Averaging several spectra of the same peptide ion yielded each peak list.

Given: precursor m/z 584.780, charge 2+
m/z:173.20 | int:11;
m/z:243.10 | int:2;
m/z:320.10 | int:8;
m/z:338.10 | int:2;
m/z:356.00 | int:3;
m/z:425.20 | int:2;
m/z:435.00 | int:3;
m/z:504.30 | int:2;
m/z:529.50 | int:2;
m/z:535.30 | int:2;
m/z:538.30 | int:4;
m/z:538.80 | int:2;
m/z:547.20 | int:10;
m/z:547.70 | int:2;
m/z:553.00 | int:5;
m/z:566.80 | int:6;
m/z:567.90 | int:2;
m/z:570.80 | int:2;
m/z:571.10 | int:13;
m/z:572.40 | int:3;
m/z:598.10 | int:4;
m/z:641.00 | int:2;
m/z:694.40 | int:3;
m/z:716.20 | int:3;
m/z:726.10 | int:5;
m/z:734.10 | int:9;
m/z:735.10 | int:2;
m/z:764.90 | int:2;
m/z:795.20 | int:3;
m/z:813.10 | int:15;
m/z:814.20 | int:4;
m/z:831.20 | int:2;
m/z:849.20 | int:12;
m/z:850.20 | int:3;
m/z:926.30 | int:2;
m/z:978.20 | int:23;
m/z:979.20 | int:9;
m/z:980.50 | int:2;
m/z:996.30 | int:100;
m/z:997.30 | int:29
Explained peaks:
320.10 y3 +FPG
435.00 y4 +D
598.10 y5 +Y
726.10 y6 +Q
813.10 y7 +S
356.00 b3 +ELL
571.10 b5 +SQ
734.10 b6 +Y
849.20 b7 +D
996.30 b8 +F
795.20 y7-H2O
425.20 b4-H2O
553.00 b5-H2O
716.20 b6-H2O
831.20 b7-H2O
978.20 b8-H2O
735.10 b6 isotope
814.20 y7 isotope
850.20 b7 isotope
979.20 b8-H2O isotope
997.30 b8 isotope
Assignment: ELLSQYDFPG [0.99]
Elemental formula: C54H77N11O18; Calculated monoisotopic mass: 1167.5448 Da; Cleavages seen: 6 of 9

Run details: The origin of the sample is Escherichia coli. The method of fragmentation was CID. Low-resolution MS/MS; allow 0.5 m/z on fragment masses.